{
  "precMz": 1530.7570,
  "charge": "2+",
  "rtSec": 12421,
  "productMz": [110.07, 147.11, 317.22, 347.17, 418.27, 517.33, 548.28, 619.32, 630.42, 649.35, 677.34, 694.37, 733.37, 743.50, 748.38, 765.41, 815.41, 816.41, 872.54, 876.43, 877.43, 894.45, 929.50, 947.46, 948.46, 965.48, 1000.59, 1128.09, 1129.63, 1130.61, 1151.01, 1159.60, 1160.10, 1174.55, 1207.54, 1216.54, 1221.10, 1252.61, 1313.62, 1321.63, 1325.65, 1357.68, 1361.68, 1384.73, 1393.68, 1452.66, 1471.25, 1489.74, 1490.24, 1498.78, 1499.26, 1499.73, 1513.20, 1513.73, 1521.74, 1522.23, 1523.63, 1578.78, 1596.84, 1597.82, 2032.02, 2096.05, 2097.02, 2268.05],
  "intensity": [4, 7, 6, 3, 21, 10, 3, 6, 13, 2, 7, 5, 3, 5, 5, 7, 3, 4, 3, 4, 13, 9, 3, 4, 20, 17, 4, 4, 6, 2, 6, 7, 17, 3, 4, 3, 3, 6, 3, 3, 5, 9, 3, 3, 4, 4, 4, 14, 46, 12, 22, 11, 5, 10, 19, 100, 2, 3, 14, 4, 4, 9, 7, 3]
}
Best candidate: QFAPIHAEAPEFMEM[Oxidation]SVEQEILVTGIK, probability 80%; else QFAPIHAEAPEFM[Oxidation]EMSVEQEILVTGIK, probability 15%
Protein: ATP synthase F(1) complex subunit beta, mitochondrial (ATP5F1B, P06576)
Taxon: Homo sapiens
Peak annotations, taking the likeliest candidate:
147.11	y1 +K
317.22	y3 +GI
418.27	y4 +T
517.33	y5 +V
630.42	y6 +L
743.50	y7 +I
872.54	y8 +E
1000.59	y9 +Q
2096.05	y18
1252.61	y22^2+
1357.68	y24^2+ +PI
347.17	b3 +QFA
694.37	b6 +PIH
765.41	b7 +A
894.45	b8 +E
965.48	b9 +A
2032.02	y18-64
677.34	b6-17
748.38	b7-17
876.43	b8-18
877.43	b8-17
948.46	b9-17
1174.55	b11-17
1321.63	b12-17
1452.66	b13-17
1151.01	b20-17^2+
1207.54	b21-17^2+
1313.62	b23-17^2+
1521.74	p-18^2+
1522.23	p-17^2+
548.28	int(PIHAE)
619.32	int(PIHAEA)
110.07	imm H

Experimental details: The sample was obtained from Homo sapiens. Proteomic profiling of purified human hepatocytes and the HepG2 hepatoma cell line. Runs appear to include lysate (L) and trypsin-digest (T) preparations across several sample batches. Recorded for this sample: method: Q Exactive, LC-MS/MS. Proteins were digested with trypsin. The data were collected using HCD fragmentation.